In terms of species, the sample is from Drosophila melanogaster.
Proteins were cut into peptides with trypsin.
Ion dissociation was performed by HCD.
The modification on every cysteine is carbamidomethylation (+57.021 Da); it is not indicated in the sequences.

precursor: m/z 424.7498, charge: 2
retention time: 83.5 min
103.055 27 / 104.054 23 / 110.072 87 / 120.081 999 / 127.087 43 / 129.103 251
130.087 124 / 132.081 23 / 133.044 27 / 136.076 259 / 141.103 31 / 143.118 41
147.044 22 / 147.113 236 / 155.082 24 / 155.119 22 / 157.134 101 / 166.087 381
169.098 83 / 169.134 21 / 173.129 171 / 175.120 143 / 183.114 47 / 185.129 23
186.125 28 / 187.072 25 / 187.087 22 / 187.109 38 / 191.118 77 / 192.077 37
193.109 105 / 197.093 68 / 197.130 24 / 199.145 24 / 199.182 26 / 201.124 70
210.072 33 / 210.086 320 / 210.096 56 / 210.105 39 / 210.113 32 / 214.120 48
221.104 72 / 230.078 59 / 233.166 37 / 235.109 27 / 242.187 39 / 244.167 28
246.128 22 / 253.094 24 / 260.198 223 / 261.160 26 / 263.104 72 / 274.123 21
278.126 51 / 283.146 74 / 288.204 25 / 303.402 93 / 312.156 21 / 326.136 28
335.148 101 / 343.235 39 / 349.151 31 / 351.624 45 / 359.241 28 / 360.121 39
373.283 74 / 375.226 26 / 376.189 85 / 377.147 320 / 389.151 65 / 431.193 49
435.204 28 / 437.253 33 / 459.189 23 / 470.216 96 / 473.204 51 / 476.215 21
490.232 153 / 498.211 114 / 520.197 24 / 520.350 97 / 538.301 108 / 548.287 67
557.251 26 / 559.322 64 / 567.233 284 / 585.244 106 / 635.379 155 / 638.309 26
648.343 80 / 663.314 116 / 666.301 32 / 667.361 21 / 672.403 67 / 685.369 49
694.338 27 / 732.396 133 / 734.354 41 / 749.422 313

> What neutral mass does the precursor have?
The m/z less the proton mass (1.00728), all multiplied by 2, is 847.485 Da.

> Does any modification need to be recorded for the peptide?
No, nothing to report.

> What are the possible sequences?
VNDFIIK
Probability: 0.99

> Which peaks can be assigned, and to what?
120.081 immonium F, 129.103 y1-H2O, 130.087 y1-NH3, 147.113 y1, 186.125 a2, 197.093 b2-NH3, 214.120 b2, 242.187 y2-H2O, 260.198 y2, 373.283 y3, 376.189 internal DFI, 377.147 internal NDF, 459.189 b4-NH3, 476.215 b4, 490.232 internal NDFI, 520.350 y4, 635.379 y5, 732.396 y6-NH3, 749.422 y6

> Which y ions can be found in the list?
y1, y2, y3, y4, y5 and y6.

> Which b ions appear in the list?
b2 and b4.

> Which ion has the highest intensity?
The peak at m/z 120.081 is assigned to immonium F, which represents the immonium ion of phenylalanine.

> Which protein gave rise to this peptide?
dihydrolipoyllysine-residue acetyltransferase (Dlat, Q9VM14), residues 340 to 346; it is shared, with other genes numbering 1.